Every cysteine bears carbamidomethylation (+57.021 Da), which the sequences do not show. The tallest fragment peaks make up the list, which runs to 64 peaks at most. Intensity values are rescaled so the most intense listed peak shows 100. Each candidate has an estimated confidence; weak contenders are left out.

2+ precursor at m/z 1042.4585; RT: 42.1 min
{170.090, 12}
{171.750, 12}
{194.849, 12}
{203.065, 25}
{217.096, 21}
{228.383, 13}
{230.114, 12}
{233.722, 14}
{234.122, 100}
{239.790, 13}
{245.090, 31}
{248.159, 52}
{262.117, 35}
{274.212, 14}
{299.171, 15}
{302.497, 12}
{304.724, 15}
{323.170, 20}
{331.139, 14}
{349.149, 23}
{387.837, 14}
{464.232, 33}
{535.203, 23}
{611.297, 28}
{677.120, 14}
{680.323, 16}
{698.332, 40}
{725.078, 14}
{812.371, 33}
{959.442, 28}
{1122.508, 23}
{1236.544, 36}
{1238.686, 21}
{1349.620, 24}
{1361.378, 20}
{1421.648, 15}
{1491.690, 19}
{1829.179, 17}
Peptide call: NFSDEAAINYFNSFTDTK
How sure: 99%
Molecular formula: C93H130N22O33
Error: -7.0 ppm
Share of listed intensity explained: 65%
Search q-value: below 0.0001
Source protein: Transcriptional regulator, XRE family (Fjoh_2048, A5FI88)
Location: 69-86
Species: Flavobacterium johnsoniae
Order not fixed by the main ion series: N1-F2, D4-E5, T15-D16, T17-K18
Annotation:
{170.090, 12} unassigned
{171.750, 12} unassigned
{194.849, 12} unassigned
{203.065, 25} internal SD
{217.096, 21} unassigned
{228.383, 13} unassigned
{230.114, 12} unassigned
{233.722, 14} unassigned
{234.122, 100} a2+
{239.790, 13} unassigned
{245.090, 31} b2-NH3+
{248.159, 52} y2+
{262.117, 35} b2+
{274.212, 14} unassigned
{299.171, 15} internal AIN
{302.497, 12} unassigned
{304.724, 15} unassigned
{323.170, 20} unassigned
{331.139, 14} b3-H2O+
{349.149, 23} b3+
{387.837, 14} unassigned
{464.232, 33} y4+
{535.203, 23} unassigned
{611.297, 28} y5+
{677.120, 14} unassigned
{680.323, 16} y6-H2O+
{698.332, 40} y6+
{725.078, 14} unassigned
{812.371, 33} y7+
{959.442, 28} y8+
{1122.508, 23} y9+
{1236.544, 36} y10+
{1238.686, 21} unassigned
{1349.620, 24} y11+
{1361.378, 20} unassigned
{1421.648, 15} unassigned
{1491.690, 19} y13+
{1829.179, 17} unassigned

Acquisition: Taxonomy: Flavobacterium johnsoniae UW101. Conditions of this sample: strain: UW101; material: soluble fraction; extract: SDS-PAGE gel bands, trypsin digest. Peptides were generated by digestion with trypsin. MS instrument: Orbitrap Fusion Lumos.